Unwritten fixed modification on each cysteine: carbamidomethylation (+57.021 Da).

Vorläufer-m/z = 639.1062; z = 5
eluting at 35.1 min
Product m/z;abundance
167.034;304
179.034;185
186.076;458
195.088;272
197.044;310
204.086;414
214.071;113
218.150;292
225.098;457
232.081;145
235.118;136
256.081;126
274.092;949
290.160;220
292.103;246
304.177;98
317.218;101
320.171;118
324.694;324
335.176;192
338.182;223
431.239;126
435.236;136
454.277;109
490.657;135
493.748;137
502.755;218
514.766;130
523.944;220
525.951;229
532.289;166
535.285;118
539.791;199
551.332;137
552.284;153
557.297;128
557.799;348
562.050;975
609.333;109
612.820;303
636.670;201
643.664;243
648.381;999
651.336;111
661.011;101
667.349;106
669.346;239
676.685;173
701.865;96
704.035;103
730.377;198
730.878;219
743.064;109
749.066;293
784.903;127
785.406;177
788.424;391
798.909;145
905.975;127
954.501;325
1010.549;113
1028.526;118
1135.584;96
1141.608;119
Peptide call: no confident match
Neutral mass: 3190.495 Da

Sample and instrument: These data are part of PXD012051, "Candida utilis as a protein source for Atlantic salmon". Species of origin: Salmo salar. The sample: material: blood plasma. Digestion enzyme: trypsin. Measured on Q Exactive.